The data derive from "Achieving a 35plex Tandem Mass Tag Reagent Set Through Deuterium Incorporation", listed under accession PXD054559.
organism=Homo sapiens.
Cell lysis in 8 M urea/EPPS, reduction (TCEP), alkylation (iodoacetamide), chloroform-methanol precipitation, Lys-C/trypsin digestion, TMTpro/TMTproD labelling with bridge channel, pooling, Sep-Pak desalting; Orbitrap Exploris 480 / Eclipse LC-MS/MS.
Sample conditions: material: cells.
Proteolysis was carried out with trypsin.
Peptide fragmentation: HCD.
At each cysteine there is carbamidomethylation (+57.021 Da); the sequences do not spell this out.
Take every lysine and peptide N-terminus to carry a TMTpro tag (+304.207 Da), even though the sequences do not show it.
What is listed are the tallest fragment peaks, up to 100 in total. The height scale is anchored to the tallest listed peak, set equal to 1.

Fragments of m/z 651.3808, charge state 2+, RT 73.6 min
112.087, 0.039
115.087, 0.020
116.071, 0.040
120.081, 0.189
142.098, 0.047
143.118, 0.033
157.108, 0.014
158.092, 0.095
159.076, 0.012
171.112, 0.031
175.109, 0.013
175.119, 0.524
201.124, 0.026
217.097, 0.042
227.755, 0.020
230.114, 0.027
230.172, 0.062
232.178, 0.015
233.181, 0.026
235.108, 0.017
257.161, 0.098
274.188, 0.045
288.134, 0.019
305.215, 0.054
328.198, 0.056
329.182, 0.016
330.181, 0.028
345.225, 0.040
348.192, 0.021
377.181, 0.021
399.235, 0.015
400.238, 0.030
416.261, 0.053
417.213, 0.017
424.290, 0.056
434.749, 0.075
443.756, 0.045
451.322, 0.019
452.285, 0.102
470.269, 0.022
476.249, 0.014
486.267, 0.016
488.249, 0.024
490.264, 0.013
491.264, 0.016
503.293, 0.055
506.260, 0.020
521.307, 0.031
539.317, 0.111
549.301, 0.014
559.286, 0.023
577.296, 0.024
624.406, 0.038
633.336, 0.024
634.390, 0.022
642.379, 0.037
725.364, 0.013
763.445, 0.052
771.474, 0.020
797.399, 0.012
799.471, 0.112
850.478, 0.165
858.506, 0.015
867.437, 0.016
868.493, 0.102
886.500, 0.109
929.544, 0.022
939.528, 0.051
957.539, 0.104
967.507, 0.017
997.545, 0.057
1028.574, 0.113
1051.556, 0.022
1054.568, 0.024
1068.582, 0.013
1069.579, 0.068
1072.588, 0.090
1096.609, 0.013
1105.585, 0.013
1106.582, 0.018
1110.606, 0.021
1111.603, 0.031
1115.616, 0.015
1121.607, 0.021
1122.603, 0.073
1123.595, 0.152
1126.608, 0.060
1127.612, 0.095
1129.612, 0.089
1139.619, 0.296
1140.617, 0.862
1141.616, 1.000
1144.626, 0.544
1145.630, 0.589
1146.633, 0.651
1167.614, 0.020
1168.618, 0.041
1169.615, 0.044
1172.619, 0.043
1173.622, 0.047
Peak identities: 175.119 y1, 274.188 y2, 345.225 y3, 416.261 y4, 503.293 y5, 763.445 y7, 850.478 y8, 452.285 b1, 539.317 b2, 799.471 b4, 886.500 b5, 957.539 b6, 1028.574 b7, 157.108 y1-H2O, 158.092 y1-NH3, 257.161 y2-NH3, 328.198 y3-NH3, 399.235 y4-NH3, 486.267 y5-NH3, 633.336 y6-NH3, 521.307 b2-H2O, 634.390 b3-H2O, 868.493 b5-H2O, 939.528 b6-H2O, 424.290 a1, 624.406 a3, 771.474 a4, 858.506 a5, 929.544 a6, 642.379 parent-H2O++, 230.114 internal-SAA, 329.182 internal-SAAV, 330.181 internal-SLF-H2O, 348.192 internal-SLF, 377.181 internal-FSAA, 112.087 imm R-NH3, 120.081 imm F, 305.215 cleaved tag
Suggested sequence: FSLFSAAVR (99%)
PTMs: only the fixed ones; Backbone bonds with an ion: 7 of 8; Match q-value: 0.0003; Measured neutral mass: 1300.747 Da; Order not fixed by the main ion series: L3-F4